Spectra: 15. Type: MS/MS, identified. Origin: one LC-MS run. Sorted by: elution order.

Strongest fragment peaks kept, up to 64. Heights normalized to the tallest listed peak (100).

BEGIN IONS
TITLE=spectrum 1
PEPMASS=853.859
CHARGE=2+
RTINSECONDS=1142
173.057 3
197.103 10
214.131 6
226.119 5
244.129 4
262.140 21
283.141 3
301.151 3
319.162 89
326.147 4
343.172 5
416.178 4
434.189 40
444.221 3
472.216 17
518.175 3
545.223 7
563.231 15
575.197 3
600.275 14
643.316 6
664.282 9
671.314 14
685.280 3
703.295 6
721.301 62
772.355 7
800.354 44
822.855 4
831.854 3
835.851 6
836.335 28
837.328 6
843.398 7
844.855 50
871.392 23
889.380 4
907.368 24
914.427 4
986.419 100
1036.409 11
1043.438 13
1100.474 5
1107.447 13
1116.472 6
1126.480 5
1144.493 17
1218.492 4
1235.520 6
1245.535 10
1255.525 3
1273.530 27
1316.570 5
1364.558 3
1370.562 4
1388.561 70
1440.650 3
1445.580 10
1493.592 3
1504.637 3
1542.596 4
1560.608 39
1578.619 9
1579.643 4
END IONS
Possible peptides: {"GREEQAEADGTEDGDK": 0.99}
Calculated mass: 1705.7027 Da | Measured neutral mass: 1705.703 Da
Identified fragments: int. DG at 173.057 | b(2)-NH3 at 197.103 | b(2) at 214.131 | y(2)-H2O at 244.129 | y(2) at 262.140 | y(3)-H2O at 301.151 | y(3) at 319.162 | b(3)-NH3 at 326.147 | b(3) at 343.172 | y(4)-H2O at 416.178 | y(4) at 434.189 | a(4) at 444.221 | b(4) at 472.216 | y(5)-H2O at 545.223 | y(5) at 563.231 | b(5) at 600.275 | a(6) at 643.316 | y(6) at 664.282 | b(6) at 671.314 | y(7)-H2O at 703.295 | y(7) at 721.301 | a(7) at 772.355 | b(7) at 800.354 | y(8) at 836.335 | a(8) at 843.398 | precursor-H2O²⁺ at 844.855 | b(8) at 871.392 | y(9) at 907.368 | b(9) at 986.419 | y(10) at 1036.409 | b(10) at 1043.438 | y(11) at 1107.447 | b(11)-H2O at 1126.480 | b(11) at 1144.493 | a(12) at 1245.535 | b(12)-H2O at 1255.525 | b(12) at 1273.530 | y(13) at 1364.558 | b(13) at 1388.561 | b(14) at 1445.580 | y(14) at 1493.592 | b(15)-H2O at 1542.596 | b(15) at 1560.608

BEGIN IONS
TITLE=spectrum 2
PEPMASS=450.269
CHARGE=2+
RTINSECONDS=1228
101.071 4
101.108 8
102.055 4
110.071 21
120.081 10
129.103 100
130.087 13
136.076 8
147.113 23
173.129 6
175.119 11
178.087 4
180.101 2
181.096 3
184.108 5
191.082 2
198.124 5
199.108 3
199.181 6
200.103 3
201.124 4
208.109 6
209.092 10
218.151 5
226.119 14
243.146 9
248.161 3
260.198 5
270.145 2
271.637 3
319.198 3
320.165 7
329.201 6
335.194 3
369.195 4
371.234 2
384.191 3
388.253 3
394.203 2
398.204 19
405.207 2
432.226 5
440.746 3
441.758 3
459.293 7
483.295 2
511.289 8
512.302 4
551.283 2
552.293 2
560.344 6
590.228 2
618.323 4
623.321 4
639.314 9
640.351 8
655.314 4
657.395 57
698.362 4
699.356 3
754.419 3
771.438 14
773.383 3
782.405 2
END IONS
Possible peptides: {"KNPTAQIK": 0.99}
Calculated mass: 898.5236 Da | Organism: Bombyx mori | Measured neutral mass: 898.523 Da
Identified fragments: imm. Q at 101.071 | a(1) at 101.108 | y(1)-H2O at 129.103 | y(1)-NH3 at 130.087 | y(1) at 147.113 | b(2)-NH3 at 226.119 | b(2) at 243.146 | y(2) at 260.198 | int. PTA at 270.145 | y(6)²⁺ at 329.201 | y(3)-NH3 at 371.234 | int. NPTA at 384.191 | y(3) at 388.253 | int. PTAQ at 398.204 | precursor-NH3²⁺ at 441.758 | y(4) at 459.293 | int. PTAQI at 511.289 | y(5) at 560.344 | b(6)-NH3 at 623.321 | y(6) at 657.395 | y(7)-NH3 at 754.419 | y(7) at 771.438

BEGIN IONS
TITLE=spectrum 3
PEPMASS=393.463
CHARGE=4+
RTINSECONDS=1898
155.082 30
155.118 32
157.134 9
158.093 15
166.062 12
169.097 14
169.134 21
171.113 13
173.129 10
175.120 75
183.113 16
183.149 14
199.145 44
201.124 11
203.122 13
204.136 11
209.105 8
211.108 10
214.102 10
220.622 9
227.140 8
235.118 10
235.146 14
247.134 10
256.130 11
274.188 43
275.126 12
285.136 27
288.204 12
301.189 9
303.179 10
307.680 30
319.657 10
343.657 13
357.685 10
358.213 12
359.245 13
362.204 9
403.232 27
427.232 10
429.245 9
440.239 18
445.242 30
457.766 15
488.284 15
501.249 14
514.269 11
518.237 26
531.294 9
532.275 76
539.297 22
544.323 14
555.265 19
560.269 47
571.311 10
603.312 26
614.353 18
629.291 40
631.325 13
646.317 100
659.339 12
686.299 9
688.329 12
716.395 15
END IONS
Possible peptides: {"FHHAKPHIDEALR": 0.99}
Calculated mass: 1569.8164 Da | Organism: Bombyx mori | Measured neutral mass: 1569.823 Da
Identified fragments: y(1)-NH3 at 158.093 | y(1) at 175.120 | b(2) at 285.136 | y(2) at 288.204 | y(3) at 359.245 | y(7)²⁺ at 427.232 | y(4) at 488.284 | y(9)-NH3²⁺ at 531.294 | y(5) at 603.312 | y(6) at 716.395

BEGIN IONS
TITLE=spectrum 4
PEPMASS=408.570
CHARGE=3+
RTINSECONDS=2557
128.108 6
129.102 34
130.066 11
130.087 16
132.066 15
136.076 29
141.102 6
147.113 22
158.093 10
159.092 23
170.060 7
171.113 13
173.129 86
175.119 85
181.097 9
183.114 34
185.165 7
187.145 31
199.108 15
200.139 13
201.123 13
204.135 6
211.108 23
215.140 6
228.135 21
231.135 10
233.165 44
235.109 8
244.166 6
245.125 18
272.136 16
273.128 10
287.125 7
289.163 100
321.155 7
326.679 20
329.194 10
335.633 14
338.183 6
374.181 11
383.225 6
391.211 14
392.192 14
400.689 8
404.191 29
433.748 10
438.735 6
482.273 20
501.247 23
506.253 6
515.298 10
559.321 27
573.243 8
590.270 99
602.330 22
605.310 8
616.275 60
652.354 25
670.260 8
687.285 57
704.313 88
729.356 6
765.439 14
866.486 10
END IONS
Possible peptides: {"FIPTIHDRPK": 0.90}
Calculated mass: 1222.6822 Da | Measured neutral mass: 1222.688 Da
Identified fragments: y(1)-H2O at 129.102 | y(1)-NH3 at 130.087 | y(1) at 147.113 | a(2) at 233.165 | y(2) at 244.166 | y(5)²⁺ at 326.679 | y(6)²⁺ at 383.225 | y(7)²⁺ at 433.748 | y(8)²⁺ at 482.273 | y(4) at 515.298 | y(5) at 652.354 | y(6) at 765.439 | y(7) at 866.486

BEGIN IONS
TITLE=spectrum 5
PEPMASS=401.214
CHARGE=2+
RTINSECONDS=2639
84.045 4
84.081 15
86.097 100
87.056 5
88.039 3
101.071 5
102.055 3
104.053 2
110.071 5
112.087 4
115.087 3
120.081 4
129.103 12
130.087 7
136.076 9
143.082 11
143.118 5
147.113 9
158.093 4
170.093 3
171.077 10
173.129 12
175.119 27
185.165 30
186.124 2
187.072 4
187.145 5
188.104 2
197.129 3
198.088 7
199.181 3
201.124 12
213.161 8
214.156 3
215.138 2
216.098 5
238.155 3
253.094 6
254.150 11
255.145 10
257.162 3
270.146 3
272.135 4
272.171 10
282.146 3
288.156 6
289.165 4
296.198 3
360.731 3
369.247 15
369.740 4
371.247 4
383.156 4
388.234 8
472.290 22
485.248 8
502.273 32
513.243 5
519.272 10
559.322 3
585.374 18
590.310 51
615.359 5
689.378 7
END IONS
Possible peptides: {"(ac)-GSLNVNR": 0.95}
Calculated mass: 800.4141 Da | Organism: Bombyx mori | Measured neutral mass: 800.413 Da
Identified fragments: imm. L/I at 86.097 | imm. N at 87.056 | imm. R-NH3 at 112.087 | y(1)-NH3 at 158.093 | y(1) at 175.119 | b(2) at 187.072 | y(2)-NH3 at 272.135 | b(3)-H2O at 282.146 | y(2) at 289.165 | y(3) at 388.234 | y(4)-NH3 at 485.248 | y(4) at 502.273 | y(5) at 615.359

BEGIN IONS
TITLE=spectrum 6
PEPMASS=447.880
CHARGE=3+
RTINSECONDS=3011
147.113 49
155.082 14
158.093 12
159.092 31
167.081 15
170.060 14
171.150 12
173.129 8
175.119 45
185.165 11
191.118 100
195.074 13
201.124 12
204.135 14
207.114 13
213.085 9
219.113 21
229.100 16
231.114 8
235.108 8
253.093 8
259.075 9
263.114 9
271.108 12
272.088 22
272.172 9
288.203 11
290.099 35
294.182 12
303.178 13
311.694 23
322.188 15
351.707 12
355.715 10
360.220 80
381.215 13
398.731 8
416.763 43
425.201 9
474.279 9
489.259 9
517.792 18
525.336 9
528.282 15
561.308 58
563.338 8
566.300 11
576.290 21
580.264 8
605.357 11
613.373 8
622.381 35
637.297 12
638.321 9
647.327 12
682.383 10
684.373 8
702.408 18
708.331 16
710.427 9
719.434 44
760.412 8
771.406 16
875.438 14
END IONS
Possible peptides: {"QM(ox)TGHSGVFSFK": 0.90}
Calculated mass: 1340.6183 Da | Organism: Bombyx mori | Measured neutral mass: 1340.618 Da
Identified fragments: y(1) at 147.113 | b(2)-NH3 at 259.075 | y(2) at 294.182 | y(3) at 381.215 | y(4) at 528.282 | y(6) at 684.373 | y(7) at 771.406

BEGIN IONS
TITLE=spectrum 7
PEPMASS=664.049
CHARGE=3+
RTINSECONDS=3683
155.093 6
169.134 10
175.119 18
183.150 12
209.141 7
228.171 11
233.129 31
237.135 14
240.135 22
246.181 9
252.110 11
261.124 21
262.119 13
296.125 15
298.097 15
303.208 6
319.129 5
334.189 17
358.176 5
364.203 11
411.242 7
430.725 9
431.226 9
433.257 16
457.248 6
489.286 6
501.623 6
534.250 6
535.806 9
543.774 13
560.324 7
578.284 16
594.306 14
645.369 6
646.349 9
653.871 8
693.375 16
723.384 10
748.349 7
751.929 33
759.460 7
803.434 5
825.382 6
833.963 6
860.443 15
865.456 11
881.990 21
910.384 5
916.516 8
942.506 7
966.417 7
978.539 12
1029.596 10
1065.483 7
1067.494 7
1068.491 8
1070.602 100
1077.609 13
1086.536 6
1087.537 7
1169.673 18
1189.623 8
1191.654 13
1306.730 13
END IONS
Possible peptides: {"KVPYPVHVPVDRPYPVK": 0.90}
Calculated mass: 1989.1200 Da | Organism: Bombyx mori | Measured neutral mass: 1989.125 Da
Identified fragments: b(2) at 228.171 | y(2) at 246.181 | int. PVH at 334.189 | int. PYP at 358.176 | b(7)²⁺ at 411.242 | int. PVHV at 433.257 | int. VPYP at 457.248 | y(9)²⁺ at 535.806 | int. PYPVH at 594.306 | y(11)²⁺ at 653.871 | int. PYPVHV at 693.375 | y(13)²⁺ at 751.929 | y(6) at 759.460 | y(15)²⁺ at 881.990 | y(9) at 1070.602 | y(10) at 1169.673 | y(11) at 1306.730

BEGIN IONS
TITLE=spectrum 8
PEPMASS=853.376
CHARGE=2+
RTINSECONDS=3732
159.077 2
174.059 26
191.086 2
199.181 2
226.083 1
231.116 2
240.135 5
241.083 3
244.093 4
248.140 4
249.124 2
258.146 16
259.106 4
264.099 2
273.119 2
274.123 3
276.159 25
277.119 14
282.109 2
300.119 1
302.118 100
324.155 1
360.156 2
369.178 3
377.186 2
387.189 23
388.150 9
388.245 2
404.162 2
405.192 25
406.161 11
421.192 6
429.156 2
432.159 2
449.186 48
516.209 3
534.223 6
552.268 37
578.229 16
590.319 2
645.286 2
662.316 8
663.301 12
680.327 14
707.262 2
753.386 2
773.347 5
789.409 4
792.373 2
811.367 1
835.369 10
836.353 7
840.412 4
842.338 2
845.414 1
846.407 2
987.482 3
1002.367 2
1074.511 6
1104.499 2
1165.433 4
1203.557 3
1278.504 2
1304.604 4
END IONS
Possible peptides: {"SANETESFSYSDLQK": 0.90}
Calculated mass: 1704.7479 Da | Organism: Bombyx mori | Measured neutral mass: 1704.737 Da
Identified fragments: b(2) at 159.077 | y(2)-NH3 at 258.146 | b(3) at 273.119 | y(5) at 590.319 | y(6) at 753.386 | y(7) at 840.412 | y(8) at 987.482 | y(9) at 1074.511 | y(10) at 1203.557 | y(11) at 1304.604

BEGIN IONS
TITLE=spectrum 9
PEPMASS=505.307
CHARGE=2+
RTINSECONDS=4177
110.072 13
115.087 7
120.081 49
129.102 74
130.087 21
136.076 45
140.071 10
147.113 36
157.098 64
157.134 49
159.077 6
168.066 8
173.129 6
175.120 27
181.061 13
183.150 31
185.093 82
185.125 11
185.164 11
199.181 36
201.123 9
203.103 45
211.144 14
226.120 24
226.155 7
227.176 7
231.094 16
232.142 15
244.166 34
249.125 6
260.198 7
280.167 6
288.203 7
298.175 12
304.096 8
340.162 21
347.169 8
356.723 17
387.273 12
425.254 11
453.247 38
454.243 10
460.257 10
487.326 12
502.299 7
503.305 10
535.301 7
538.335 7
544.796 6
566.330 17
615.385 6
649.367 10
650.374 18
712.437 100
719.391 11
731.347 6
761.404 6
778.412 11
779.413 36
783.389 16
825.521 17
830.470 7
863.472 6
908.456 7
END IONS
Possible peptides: {"SPLPQNLIK": 0.99}
Calculated mass: 1008.5968 Da | Organism: Bombyx mori | Measured neutral mass: 1008.599 Da
Identified fragments: y(1)-H2O at 129.102 | y(1)-NH3 at 130.087 | y(1) at 147.113 | a(2) at 157.098 | b(2) at 185.093 | y(4)²⁺ at 244.166 | y(2) at 260.198 | b(3)-H2O at 280.167 | b(3) at 298.175 | int. PQN at 340.162 | y(6)²⁺ at 356.723 | int. LPQN at 453.247 | y(4) at 487.326 | int. PQNLI at 566.330 | y(5) at 615.385 | y(6) at 712.437 | y(7) at 825.521
Apparently also in the isolation window: TEEFDVLR [z=2] - y(1) at 175.120 | y(2) at 288.203 | y(3) at 387.273 | y(4) at 502.299 | y(5) at 649.367 | y(6) at 778.412

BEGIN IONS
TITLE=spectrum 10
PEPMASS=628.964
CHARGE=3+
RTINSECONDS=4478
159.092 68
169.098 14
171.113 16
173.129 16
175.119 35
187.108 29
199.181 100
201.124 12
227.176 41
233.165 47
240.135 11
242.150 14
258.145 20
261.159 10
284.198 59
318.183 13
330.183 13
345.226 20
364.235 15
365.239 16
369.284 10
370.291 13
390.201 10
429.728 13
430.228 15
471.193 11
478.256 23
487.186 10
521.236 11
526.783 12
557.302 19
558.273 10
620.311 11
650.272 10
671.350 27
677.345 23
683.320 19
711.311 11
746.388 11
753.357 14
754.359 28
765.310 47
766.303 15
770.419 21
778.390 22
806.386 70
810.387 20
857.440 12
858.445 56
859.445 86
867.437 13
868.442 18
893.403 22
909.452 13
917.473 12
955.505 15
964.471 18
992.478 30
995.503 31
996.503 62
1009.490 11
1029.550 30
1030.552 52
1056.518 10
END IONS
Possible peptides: {"RPFFEEWKDEMNEK": 0.90}
Calculated mass: 1883.8512 Da | Organism: Bombyx mori | Measured neutral mass: 1883.870 Da
Identified fragments: imm. W at 159.092 | y(2)-H2O at 258.145 | y(3) at 390.201 | y(4) at 521.236 | y(5) at 650.272 | b(5) at 677.345 | y(6) at 765.310 | a(6) at 778.390 | b(6) at 806.386 | y(7) at 893.403 | a(7) at 964.471 | b(7) at 992.478
Apparently also in the isolation window: VTFVVM(ox)EPYR [z=2] - y(1) at 175.119 | b(2) at 201.124 | y(5) at 711.311 | y(6) at 810.387 | y(7) at 909.452 | y(8) at 1056.518

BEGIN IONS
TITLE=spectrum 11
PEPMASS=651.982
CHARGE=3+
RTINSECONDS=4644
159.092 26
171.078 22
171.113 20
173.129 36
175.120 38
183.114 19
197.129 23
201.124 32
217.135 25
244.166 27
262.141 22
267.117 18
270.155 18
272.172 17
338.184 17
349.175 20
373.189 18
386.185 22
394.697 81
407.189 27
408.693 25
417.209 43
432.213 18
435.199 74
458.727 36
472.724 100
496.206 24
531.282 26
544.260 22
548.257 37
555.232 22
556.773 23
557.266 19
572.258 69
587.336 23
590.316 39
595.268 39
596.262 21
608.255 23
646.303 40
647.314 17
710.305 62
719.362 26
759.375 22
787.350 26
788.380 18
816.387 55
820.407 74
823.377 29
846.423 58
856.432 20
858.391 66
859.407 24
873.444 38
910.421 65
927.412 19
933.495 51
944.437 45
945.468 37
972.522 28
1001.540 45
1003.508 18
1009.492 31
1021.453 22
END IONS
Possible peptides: {"VYHSWNAYLTENTLDK": 0.90}
Calculated mass: 1952.9268 Da | Measured neutral mass: 1952.924 Da
Identified fragments: imm. W at 159.092 | y(2) at 262.141 | y(5) at 590.316 | precursor-NH3³⁺ at 646.303 | y(6) at 719.362 | b(6) at 787.350 | y(7) at 820.407 | b(7) at 858.391 | y(8) at 933.495 | b(8) at 1021.453

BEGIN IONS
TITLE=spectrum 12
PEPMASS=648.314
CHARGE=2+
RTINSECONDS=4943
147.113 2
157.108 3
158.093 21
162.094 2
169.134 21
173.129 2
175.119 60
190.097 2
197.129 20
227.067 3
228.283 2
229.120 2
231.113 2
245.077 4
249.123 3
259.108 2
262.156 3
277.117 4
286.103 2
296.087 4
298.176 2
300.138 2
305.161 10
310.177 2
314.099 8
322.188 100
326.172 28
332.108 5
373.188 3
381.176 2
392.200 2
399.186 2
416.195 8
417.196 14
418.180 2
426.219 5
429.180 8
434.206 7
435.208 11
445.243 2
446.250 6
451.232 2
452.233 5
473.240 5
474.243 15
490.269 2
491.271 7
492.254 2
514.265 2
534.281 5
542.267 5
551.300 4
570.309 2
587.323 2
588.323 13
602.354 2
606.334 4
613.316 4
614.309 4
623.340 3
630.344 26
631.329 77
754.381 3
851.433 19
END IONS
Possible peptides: {"EDSLPMAEIYK": 0.90}
Calculated mass: 1294.6115 Da | Measured neutral mass: 1294.613 Da
Identified fragments: y(1) at 147.113 | b(2)-H2O at 227.067 | b(2) at 245.077 | y(2) at 310.177 | b(3)-H2O at 314.099 | b(3) at 332.108 | y(7)²⁺ at 426.219 | y(8)-NH3²⁺ at 474.243 | y(5) at 623.340 | y(6) at 754.381 | y(7) at 851.433

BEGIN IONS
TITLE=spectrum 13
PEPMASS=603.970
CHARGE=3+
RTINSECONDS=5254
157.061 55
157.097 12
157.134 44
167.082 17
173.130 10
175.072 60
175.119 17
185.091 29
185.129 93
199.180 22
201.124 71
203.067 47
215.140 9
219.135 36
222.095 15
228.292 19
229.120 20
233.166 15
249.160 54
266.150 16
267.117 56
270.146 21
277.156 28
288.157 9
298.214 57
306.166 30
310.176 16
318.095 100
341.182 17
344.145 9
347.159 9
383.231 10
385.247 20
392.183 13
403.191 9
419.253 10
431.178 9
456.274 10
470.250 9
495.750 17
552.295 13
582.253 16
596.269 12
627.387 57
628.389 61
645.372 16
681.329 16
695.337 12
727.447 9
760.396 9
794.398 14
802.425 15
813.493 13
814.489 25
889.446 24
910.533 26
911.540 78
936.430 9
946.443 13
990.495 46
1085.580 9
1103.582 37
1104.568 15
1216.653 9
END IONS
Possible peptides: {"SDDLYILTEDHVVYK": 0.99}
Calculated mass: 1808.8832 Da | Measured neutral mass: 1808.888 Da
Identified fragments: a(2) at 175.072 | b(2) at 203.067 | y(2) at 310.176 | b(3) at 318.095 | int. DDL at 344.145 | int. DLY at 392.183 | b(4) at 431.178 | y(8)²⁺ at 495.750 | y(9)²⁺ at 552.295 | y(5) at 645.372 | y(6) at 760.396 | y(7) at 889.446 | y(8) at 990.495 | y(9)-H2O at 1085.580 | y(9) at 1103.582 | y(10) at 1216.653

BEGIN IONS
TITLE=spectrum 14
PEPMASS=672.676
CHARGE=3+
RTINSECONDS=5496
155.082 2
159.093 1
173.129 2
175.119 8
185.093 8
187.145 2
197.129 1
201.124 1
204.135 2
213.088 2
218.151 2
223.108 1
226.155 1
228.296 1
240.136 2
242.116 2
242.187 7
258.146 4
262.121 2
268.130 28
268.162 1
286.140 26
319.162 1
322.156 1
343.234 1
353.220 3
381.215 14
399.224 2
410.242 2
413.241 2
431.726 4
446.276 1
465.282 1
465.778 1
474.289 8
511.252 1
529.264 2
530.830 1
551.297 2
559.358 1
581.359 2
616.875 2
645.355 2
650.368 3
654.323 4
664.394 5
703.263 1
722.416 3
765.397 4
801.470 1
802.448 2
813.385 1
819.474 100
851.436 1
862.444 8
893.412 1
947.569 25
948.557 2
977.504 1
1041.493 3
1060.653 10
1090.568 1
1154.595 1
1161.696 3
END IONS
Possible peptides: {"KPLPM(ox)DDIDLPDVTQFR": 0.90}
Calculated mass: 2015.0034 Da | Organism: Bombyx mori | Measured neutral mass: 2015.006 Da
Identified fragments: y(1) at 175.119 | b(2) at 226.155 | y(7)²⁺ at 431.726 | y(4) at 551.297 | y(5) at 650.368 | y(6) at 765.397 | b(7) at 813.385 | y(7) at 862.444 | b(9)-CH4SO at 977.504 | b(9) at 1041.493 | y(9) at 1090.568 | b(10) at 1154.595

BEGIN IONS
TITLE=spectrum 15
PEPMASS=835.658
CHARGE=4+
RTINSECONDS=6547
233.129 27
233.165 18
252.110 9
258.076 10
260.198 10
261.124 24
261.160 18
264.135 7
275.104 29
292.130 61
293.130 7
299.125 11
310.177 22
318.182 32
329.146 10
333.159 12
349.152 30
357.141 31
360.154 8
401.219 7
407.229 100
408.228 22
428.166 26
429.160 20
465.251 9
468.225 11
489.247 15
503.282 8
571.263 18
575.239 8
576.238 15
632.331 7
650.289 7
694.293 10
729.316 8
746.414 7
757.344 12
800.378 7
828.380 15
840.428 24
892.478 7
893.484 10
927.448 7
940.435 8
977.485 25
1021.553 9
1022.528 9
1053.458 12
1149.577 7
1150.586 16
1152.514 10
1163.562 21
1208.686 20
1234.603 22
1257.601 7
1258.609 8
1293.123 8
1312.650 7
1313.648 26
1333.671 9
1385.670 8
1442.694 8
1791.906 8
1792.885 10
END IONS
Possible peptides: {"YQGFLFVAEQNHNPFDVVAWHGNYVPYK": 0.90}
Calculated mass: 3338.5938 Da | Organism: Bombyx mori | Measured neutral mass: 3338.603 Da
Identified fragments: a(2) at 264.135 | b(2)-NH3 at 275.104 | b(2) at 292.130 | y(2) at 310.177 | int. GFL at 318.182 | int. AEQ at 329.146 | int. QGF at 333.159 | b(3) at 349.152 | int. PFD at 360.154 | y(3) at 407.229 | int. FLF at 408.228 | int. GFLF at 465.251 | y(8)²⁺ at 489.247 | y(7) at 840.428 | y(8) at 977.485 | y(9) at 1163.562 | y(10) at 1234.603 | y(11) at 1333.671 | y(15) at 1791.906

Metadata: The sample material stems from Bombyx mori. Recorded for this sample: material: whole animal; time: pupa, day 3 post-pupation; stage: pupa. Digested with trypsin. Fragmentation: HCD; instrument: Orbitrap Exploris 480.